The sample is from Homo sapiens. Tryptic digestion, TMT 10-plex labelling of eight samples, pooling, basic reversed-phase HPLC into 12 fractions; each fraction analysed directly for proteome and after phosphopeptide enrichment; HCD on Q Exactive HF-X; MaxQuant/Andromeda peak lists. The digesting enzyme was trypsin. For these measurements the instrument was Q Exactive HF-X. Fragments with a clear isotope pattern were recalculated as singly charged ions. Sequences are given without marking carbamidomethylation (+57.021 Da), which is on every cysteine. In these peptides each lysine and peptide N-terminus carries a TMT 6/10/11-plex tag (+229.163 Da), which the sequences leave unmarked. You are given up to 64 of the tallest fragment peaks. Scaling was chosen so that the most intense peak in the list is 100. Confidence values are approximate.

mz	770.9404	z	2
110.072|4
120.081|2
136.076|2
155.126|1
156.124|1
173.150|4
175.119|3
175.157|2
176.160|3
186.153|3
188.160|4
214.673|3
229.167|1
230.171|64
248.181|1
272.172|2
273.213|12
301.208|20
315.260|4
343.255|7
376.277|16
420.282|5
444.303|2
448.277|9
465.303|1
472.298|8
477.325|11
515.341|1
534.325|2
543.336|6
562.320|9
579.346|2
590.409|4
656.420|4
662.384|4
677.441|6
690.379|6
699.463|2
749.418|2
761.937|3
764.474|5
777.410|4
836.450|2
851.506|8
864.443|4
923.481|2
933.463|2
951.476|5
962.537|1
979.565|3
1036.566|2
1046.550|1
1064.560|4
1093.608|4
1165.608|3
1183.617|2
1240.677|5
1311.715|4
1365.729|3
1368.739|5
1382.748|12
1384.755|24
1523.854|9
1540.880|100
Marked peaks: 376.28: y_1 +K, 477.33: y_2 +T, 590.41: y_3 +L, 677.44: y_4 +S, 764.47: y_5 +S, 851.51: y_6 +S, 979.57: y_7 +Q, 1093.61: y_8 +N, 1240.68: y_9 +F, 301.21: b_1 +A, 448.28: b_2 +F, 562.32: b_3 +N, 690.38: b_4 +Q, 777.41: b_5 +S, 864.44: b_6 +S, 951.48: b_7 +S, 1064.56: b_8 +L, 1165.61: b_9 +T, 962.54: y_7-NH3, 933.46: b_7-H2O, 1046.55: b_8-H2O, 273.21: a_1, 420.28: a_2, 534.33: a_3, 662.38: a_4, 749.42: a_5, 836.45: a_6, 923.48: a_7, 1036.57: a_8, 761.94: parent-H2O++, 1540.88: parent, 120.08: imm F, 230.17: whole tag
Leading candidate: AFNQSSSLTK [0.99]
PTMs: only the fixed ones; Molecular formula: C62[13C]8H115N15[15N]2O21; Calculated mass: 1539.8663 Da; Precursor mass error: -0.0 ppm; Species: Homo sapiens; Order taken from the database: none